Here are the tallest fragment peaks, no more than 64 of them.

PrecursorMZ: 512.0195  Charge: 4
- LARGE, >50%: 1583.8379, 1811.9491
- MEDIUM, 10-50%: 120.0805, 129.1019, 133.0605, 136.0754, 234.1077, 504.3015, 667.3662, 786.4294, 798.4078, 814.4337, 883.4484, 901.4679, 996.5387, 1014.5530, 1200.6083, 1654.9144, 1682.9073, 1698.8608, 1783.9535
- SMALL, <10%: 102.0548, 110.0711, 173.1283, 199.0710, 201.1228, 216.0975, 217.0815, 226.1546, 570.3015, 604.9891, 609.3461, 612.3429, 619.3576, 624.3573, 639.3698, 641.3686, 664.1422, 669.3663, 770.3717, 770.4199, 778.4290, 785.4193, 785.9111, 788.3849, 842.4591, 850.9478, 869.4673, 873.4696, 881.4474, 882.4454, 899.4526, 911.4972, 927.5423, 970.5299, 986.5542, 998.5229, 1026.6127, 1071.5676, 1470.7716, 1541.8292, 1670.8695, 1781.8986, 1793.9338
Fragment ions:
133.0605,y1 +N
234.1077,y2 +T
504.3015,b4
667.3662,b5 +Y
814.4337,b6 +F
901.4679,b7 +S
1014.5530,b8 +L
1071.5676,b9 +G
1200.6083,b10 +E
1583.8379,b13 +IRN
1682.9073,b14 +V
1811.9491,b15 +E
216.0975,y2-H2O
217.0815,y2-NH3
883.4484,b7-H2O
996.5387,b8-H2O
1793.9338,b15-H2O
639.3698,a5
873.4696,a7
986.5542,a8
1654.9144,a14
1783.9535,a15
173.1283,internal-SL-CO
201.1228,internal-SL
788.3849,internal-PRHYFS
102.0548,immonium E
110.0711,immonium H
120.0805,immonium F
136.0754,immonium Y
Proposed peptide: IPRHYFSLGEIRNVETN (prob. 99%)
Matched intensity: 73% | Backbone bonds with an ion: 11 of 16 | From protein: Polypeptide N-acetylgalactosaminyltransferase 1 (GALNT1, Q07537) | Residues: 424-440 | Organism: Bos taurus | Measured neutral mass: 2044.049 Da

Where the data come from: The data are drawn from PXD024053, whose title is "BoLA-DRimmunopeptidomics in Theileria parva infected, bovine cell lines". Species of origin: Bos taurus. The samples were not digested with a protease.